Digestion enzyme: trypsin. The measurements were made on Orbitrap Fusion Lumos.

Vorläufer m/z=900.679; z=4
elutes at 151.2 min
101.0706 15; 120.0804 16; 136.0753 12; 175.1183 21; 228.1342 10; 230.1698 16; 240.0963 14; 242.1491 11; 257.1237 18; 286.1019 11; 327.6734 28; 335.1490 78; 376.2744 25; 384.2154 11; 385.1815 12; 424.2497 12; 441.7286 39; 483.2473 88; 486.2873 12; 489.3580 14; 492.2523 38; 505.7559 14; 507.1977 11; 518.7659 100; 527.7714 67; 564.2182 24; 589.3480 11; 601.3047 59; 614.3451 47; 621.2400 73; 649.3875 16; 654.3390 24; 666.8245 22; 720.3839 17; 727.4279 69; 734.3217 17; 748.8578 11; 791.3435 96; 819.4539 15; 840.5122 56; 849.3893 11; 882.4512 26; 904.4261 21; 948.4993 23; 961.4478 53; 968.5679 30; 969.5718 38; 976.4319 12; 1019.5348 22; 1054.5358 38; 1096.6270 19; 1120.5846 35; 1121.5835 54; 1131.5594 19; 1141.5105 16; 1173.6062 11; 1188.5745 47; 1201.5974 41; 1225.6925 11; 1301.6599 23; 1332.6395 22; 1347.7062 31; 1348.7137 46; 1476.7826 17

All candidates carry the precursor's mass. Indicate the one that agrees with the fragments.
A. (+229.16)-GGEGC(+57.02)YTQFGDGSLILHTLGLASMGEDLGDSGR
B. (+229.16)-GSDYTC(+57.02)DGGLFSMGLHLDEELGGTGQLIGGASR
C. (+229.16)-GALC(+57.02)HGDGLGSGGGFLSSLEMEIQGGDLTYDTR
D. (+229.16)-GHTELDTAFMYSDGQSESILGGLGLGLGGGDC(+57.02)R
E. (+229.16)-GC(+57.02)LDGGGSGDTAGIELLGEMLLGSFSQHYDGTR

The answer is D, (+229.16)-GHTELDTAFMYSDGQSESILGGLGLGLGGGDC(+57.02)R.

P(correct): 99%
Annotation:
mz,ion
175.1183,y1 +R
335.1490,y2 +C(+57.02)
507.1977,y4 +GD
564.2182,y5 +G
621.2400,y6 +G
734.3217,y7 +L
791.3435,y8 +G
904.4261,y9 +L
961.4478,y10 +G
1131.5594,y12 +GL
1188.5745,y13 +G
1301.6599,y14 +L
424.2497,b2 +(+229.16)-GH
654.3390,b4 +TE
327.6734,b4++
384.2154,b5++ +L
882.4512,b6 +D
441.7286,b6++
492.2523,b7++ +T
1054.5358,b8 +A
527.7714,b8++
1201.5974,b9 +F
601.3047,b9++
1332.6395,b10 +M
666.8245,b10++
849.3893,b13++ +YSD
483.2473,b7-H2O++
518.7659,b8-H2O++
976.4319,b16-H2O++
1141.5105,b19-NH3++
1173.6062,a9
228.1342,int(LGG)
101.0706,imm Q
120.0804,imm F
136.0753,imm Y
230.1698,intact tag